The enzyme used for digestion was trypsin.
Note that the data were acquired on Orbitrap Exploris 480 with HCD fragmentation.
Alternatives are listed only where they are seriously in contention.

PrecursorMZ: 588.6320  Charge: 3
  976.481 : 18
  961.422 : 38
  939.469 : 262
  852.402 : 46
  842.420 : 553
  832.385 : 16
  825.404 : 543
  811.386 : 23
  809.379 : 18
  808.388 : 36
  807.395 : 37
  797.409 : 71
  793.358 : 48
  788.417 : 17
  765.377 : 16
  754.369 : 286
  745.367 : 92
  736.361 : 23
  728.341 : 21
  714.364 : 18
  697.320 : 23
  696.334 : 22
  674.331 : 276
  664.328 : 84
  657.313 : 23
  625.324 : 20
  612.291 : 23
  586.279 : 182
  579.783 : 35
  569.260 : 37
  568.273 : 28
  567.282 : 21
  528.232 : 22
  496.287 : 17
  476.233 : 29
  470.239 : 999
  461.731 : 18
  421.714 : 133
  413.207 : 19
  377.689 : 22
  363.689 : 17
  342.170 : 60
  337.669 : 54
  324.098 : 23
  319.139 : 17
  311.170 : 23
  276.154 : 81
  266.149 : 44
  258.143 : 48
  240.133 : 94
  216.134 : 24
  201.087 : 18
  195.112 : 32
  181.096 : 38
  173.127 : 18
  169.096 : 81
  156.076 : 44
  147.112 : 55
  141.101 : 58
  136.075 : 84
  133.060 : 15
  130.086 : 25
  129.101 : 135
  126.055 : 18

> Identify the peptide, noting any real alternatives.
  KQEEAPAAPPAPTAEEK - near certain

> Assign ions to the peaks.
y(9)^2	470.239
y(8)	842.420
b(8)	825.404
b(7)	754.369
y(6)	674.331
y(9)	939.469
b(5)	586.279
y(1)-H2O	129.101
y(8)^2	421.714
b(2)-NH3	240.133
y(7)	745.367
int AP	169.096
y(2)	276.154
a(8)	797.409
b(6)^2	342.170
int AP-CO	141.101
y(1)	147.112
y(6)^2	337.669
y(2)-H2O	258.143
int APP	266.149
b(8)-H2O	807.395
int PP	195.112
y(4)	476.233
b(5)-H2O	568.273
y(1)-NH3	130.086
b(7)-H2O	736.361
int APAA	311.170
b(7)^2	377.689
y(7)-NH3	728.341
y(13)^2	625.324
b(8)^2	413.207
b(16)^2	809.379
b(9)^2	461.731
int EA	201.087

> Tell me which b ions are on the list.
b5, b6, b7, b8, b9 and b16.

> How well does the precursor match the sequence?
The theoretical m/z is 588.6319, which gives an error of +0.2 ppm.